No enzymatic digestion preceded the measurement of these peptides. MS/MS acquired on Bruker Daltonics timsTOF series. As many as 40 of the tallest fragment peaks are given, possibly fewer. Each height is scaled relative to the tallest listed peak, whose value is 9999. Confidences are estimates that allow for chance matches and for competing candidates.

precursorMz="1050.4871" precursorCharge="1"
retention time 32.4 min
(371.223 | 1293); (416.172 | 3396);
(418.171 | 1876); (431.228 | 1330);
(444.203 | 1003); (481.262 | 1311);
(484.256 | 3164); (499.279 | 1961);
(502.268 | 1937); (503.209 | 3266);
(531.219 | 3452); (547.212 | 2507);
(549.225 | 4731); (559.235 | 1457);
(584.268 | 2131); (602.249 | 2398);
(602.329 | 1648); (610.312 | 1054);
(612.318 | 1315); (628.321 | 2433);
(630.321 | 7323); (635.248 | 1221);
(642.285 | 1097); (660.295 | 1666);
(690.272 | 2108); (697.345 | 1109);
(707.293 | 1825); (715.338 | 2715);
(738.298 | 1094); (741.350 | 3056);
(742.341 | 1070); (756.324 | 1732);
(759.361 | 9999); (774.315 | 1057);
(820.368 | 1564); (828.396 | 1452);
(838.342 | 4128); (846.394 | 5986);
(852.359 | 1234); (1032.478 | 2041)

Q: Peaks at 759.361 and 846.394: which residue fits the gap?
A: Gap: 87.033 | Match: serine (S) | Residue mass: 87.032

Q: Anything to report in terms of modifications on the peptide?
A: No reportable modification.

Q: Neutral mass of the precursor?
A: Mass (neutral) 1049.480 Da, computed as (m/z − 1.00728) × 1.

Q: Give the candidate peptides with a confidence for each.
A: VLMSAQESW
Chance of being right: 0.99
Alternatives: none close

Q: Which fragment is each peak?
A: int(SAQE) = 416.172; int(MSAQ) = 418.171; b4 = 431.228; b5-H2O = 484.256; b5 = 502.268; y4-H2O = 531.219; y4 = 549.225; y5-H2O = 602.249; a6 = 602.329; b6 = 630.321; y6-NH3 = 690.272; y6 = 707.293; b7-H2O = 741.350; b7-NH3 = 742.341; b7 = 759.361; b8 = 846.394; prec-H2O = 1032.478

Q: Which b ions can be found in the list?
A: b4, b5, b6, b7 and b8.

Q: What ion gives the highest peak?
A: m/z 759.361 is labelled b7, which refers to the first 7 residues (VLMSAQE), charge 1+.

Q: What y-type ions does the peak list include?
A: y4 and y6.